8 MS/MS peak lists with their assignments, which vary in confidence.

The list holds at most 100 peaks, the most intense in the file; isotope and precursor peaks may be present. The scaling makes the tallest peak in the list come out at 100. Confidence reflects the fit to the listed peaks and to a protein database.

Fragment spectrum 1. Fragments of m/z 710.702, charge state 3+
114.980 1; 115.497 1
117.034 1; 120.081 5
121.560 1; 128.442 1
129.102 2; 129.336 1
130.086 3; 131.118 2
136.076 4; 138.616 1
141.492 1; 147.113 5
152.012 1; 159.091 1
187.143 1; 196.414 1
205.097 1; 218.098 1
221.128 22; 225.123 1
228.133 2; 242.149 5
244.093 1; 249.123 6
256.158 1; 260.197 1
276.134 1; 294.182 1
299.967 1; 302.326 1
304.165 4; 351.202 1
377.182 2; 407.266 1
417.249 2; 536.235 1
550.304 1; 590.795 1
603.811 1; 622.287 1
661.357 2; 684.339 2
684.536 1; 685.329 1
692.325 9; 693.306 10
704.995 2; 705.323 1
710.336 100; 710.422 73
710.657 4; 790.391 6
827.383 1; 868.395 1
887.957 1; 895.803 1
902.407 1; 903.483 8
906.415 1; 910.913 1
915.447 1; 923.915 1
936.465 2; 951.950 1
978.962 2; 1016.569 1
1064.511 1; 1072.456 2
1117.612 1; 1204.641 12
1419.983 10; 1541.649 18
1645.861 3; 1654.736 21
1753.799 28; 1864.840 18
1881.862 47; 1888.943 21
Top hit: LQNELDNVSTLLEEAEK(+57.02)K
Confidence: long shot
Other candidates: LQNELDNVSTLLEEAE(+57.02)KK [long shot]; LQNELDNVSTLLEE(+57.02)AEKK [long shot]
Marked peaks (best match): 1888.943 is y16, 1204.641 is y10, 903.483 is y7, 790.391 is y6, 242.149 is b2, 147.113 is y1, 1645.861 is y14, 130.086 is y1-NH3, 661.357 is y5, 129.102 is y1-H2O, 936.465 is y16-NH3++, 225.123 is b2-NH3, 1117.612 is y9, 1016.569 is y8, 887.957 is y15++, 550.304 is y9-H2O++, 827.383 is b7

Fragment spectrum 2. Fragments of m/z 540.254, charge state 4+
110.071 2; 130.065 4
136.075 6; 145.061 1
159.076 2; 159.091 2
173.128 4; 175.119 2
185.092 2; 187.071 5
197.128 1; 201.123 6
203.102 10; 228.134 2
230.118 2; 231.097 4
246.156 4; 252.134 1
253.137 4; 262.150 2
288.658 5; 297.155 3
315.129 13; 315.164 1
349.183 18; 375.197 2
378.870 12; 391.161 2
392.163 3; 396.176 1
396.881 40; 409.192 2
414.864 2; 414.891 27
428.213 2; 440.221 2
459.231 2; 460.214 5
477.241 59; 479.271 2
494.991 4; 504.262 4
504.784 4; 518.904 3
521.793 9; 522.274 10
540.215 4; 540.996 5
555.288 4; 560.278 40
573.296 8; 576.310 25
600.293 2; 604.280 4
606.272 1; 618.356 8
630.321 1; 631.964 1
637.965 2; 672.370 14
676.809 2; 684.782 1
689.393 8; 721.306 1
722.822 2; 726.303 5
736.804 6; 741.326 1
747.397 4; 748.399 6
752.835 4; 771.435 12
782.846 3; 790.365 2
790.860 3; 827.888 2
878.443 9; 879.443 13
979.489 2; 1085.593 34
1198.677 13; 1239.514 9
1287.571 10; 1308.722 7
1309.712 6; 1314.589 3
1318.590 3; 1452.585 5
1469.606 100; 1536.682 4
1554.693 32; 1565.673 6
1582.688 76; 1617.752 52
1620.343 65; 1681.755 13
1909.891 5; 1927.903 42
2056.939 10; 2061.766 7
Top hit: TEELNKEVASNSELVQSSR and a calcium ion in place of two protons (+37.947 Da), position not fixed by the fragments
Confidence: very likely
Organism: Homo sapiens
Marked peaks: 1469.606 is b13, 1582.688 is b14, 477.241 is y4, 1927.903 is y17, 1554.693 is y14-NH3, 576.310 is y5, 349.183 is y3, 672.370 is y6-NH3, 1681.755 is b15, 203.102 is a2, 2056.939 is y18, 689.393 is y6, 1565.673 is b14-NH3, 1452.585 is b13-NH3, 460.214 is y4-NH3, 1909.891 is y17-H2O, 726.303 is b13-H2O++, 288.658 is y5++, 231.097 is b2, 1314.589 is y12, 297.155 is VQS-H2O internal, 782.846 is b14-H2O++, 175.119 is y1, 159.076 is AS internal, 262.150 is y2, 230.118 is y4-H2O++, 459.231 is y4-H2O, 228.134 is LN internal, 600.293 is y16+++, 315.164 is VQS internal

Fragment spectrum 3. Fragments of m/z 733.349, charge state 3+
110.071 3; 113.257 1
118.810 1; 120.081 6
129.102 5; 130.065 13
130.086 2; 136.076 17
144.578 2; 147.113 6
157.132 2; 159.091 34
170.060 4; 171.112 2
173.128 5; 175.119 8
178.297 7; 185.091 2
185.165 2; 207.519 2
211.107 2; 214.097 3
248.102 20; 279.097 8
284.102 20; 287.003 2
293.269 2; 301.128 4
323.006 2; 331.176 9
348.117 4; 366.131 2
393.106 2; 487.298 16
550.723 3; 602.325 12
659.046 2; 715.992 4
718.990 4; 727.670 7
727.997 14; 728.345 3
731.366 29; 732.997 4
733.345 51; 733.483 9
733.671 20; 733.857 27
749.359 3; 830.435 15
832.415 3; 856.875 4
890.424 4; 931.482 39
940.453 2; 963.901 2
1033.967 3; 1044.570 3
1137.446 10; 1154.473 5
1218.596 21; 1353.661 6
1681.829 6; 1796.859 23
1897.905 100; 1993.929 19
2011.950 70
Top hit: WNTDNTLGTEITVEDQLAR with a sodium ion in place of a proton (+21.982 Da); the site is not settled
Confidence: very likely
Organism: Homo sapiens
Marked peaks: 1897.905 is y17, 2011.950 is y18, 733.345 is precursor+++, 931.482 is y8, 159.091 is W immonium, 731.366 is y6, 1796.859 is y16, 284.102 is b2-NH3, 1993.929 is y18-H2O, 487.298 is y4, 830.435 is y7, 602.325 is y5, 1137.446 is b10-NH3, 175.119 is y1, 727.670 is precursor-NH3+++, 1681.829 is y15, 1353.661 is y12, 1154.473 is b10, 301.128 is b2, 890.424 is y16-NH3++, 1044.570 is y9, 832.415 is y15-H2O++, 940.453 is y17-H2O++, 171.112 is LG internal

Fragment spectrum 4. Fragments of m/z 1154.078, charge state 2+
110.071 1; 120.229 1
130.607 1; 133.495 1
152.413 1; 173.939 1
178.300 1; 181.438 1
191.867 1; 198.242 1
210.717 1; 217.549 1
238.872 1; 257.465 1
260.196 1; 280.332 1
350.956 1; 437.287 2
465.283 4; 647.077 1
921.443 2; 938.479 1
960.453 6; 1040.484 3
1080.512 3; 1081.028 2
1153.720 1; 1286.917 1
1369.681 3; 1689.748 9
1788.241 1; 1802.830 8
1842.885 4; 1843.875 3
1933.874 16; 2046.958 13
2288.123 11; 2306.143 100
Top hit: no confident match

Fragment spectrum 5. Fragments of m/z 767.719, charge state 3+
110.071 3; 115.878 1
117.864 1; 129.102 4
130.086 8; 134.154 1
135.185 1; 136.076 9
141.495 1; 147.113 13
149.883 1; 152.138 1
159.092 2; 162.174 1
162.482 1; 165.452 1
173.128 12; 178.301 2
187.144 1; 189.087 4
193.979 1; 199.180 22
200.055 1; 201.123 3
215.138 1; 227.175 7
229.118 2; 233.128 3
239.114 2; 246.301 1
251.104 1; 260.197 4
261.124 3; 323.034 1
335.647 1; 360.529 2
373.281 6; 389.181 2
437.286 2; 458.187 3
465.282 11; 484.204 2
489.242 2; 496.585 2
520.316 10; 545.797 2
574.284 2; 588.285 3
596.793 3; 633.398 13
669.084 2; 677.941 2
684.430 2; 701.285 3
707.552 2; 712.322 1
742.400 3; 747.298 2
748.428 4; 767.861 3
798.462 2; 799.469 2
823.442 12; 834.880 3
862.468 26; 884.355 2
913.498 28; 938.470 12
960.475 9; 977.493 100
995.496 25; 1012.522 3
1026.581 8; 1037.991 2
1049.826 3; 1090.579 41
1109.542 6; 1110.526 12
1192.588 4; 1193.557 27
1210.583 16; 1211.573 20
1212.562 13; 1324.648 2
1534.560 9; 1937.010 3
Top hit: IDDGC(+57.02)VVPGAGAVEVAM(+15.99)AEALIK
Confidence: likely
Marked peaks: 1090.579 is y10, 1193.557 is b13-H2O, 862.468 is y8, 1211.573 is b13, 147.113 is y1, 1026.581 is y10-CH4SO, 130.086 is y1-NH3, 373.281 is y3, 260.197 is y2, 129.102 is y1-H2O, 201.123 is a2, 229.118 is b2, 545.797 is y10++, 187.144 is y3++

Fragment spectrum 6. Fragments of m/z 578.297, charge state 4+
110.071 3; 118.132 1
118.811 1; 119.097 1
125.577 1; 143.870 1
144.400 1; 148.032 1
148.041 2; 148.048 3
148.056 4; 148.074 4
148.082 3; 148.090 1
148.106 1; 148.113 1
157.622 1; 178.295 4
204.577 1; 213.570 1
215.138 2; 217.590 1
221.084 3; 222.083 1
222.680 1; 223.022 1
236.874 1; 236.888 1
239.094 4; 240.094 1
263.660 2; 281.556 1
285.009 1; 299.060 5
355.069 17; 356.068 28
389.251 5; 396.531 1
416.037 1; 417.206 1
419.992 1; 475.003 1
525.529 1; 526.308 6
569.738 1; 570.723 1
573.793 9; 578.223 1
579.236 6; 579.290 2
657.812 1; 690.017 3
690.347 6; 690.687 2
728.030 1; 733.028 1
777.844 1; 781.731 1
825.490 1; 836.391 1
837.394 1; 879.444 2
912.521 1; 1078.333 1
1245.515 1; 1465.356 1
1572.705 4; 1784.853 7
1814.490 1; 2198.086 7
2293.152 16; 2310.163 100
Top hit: LEDLASLVYLNESSVLHTLR with a calcium ion in place of two protons (+37.947 Da) (unlocalised)
Confidence: toss-up
Marked peaks: 2310.163 is precursor, 573.793 is precursor-H2O++++, 1784.853 is b16, 526.308 is y4, 389.251 is y3, 1572.705 is b14, 110.071 is H immonium, 263.660 is y4++, 825.490 is y7, 733.028 is y19+++, 912.521 is y8

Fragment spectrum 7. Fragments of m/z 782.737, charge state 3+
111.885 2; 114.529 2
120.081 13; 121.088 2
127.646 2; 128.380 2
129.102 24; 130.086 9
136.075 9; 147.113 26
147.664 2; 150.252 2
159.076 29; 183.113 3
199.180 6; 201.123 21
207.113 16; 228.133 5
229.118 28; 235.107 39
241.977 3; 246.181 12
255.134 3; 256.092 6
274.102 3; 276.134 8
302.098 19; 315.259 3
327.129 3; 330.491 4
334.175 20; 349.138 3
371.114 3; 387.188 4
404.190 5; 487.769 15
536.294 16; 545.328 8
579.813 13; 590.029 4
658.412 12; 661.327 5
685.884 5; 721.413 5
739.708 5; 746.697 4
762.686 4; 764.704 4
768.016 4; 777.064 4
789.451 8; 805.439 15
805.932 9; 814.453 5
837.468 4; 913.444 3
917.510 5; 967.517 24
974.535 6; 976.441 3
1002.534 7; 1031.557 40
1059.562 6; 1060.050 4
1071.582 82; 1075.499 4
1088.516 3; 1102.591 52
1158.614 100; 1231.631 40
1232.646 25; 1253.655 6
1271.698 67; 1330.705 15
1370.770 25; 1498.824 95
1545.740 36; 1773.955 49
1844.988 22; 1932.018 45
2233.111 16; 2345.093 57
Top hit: LDN(+0.98)ASAFQGAVISPHYDSLLVK
Confidence: likely
Other candidates: LDNASAFQ(+0.98)GAVISPHYDSLLVK [long shot]
Organism: Homo sapiens
Marked peaks (best match): 1158.614 is y10, 1498.824 is y14, 1071.582 is y9, 1271.698 is y11, 1773.955 is y16, 1932.018 is y18, 159.076 is AS internal, 229.118 is b2, 147.113 is y1, 1370.770 is y12, 129.102 is y1-H2O, 1844.988 is y17, 201.123 is a2, 302.098 is DN(+0.98)A internal, 2233.111 is y21, 536.294 is y9++, 487.769 is y8++, 805.439 is y15-NH3++, 120.081 is F immonium, 579.813 is y10++, 246.181 is y2, 136.075 is Y immonium, 130.086 is y1-NH3, 276.134 is FQ internal, 256.092 is N(+0.98)AS-H2O internal, 974.535 is y8, 404.190 is AFQG internal, 721.413 is y13++, 685.884 is y12++, 228.133 is GAV internal, 1075.499 is b11, 837.468 is y7, 777.064 is precursor-NH3+++, 976.441 is b10, 274.102 is N(+0.98)AS internal

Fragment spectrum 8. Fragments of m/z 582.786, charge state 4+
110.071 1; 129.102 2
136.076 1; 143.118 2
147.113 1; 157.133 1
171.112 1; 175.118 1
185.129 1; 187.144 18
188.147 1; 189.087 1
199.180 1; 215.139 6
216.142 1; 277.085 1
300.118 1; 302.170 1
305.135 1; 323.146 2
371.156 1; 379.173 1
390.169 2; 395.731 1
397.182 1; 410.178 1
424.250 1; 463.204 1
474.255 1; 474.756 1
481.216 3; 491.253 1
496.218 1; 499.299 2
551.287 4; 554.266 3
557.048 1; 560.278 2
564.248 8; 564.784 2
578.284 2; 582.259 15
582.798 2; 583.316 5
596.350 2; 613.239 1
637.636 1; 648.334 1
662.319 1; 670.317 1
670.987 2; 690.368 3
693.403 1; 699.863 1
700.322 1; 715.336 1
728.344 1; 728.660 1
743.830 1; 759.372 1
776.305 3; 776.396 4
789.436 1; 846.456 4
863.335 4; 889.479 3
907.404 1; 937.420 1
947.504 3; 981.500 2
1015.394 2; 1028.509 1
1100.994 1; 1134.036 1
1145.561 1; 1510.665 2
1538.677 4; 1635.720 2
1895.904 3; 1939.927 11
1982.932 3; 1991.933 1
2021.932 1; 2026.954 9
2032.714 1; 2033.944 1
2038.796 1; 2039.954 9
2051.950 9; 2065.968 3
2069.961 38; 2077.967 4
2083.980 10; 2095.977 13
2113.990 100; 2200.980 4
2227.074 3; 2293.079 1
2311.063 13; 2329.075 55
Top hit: TLSSPSNRPSGETSVPPPPAVGR with a calcium ion in place of two protons (+37.947 Da); the site is not settled
Confidence: toss-up
Marked peaks: 2113.990 is y21, 187.144 is a2, 2095.977 is y21-H2O, 1939.927 is y19, 2026.954 is y20, 215.139 is b2, 1538.677 is b15, 2227.074 is y22, 499.299 is y5, 1635.720 is b16, 143.118 is AV-CO internal, 596.350 is y6, 578.284 is precursor-H2O++++, 188.147 is a2 13C, 395.731 is y8++, 175.118 is y1, 189.087 is TS internal, 171.112 is AV internal, 216.142 is b2 13C, 693.403 is y7, 302.170 is b3

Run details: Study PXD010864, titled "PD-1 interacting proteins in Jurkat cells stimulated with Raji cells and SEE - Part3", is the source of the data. Organism(s): Homo sapiens. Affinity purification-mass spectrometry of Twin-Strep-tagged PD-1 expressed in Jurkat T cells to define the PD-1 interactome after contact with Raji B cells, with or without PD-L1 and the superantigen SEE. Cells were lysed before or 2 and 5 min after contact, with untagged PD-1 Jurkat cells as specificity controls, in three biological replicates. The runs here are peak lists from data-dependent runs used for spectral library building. The proteins had been digested by trypsin. Run on Orbitrap Fusion Lumos. Where isotope peaks gave a fragment's charge, it was converted to its singly charged m/z.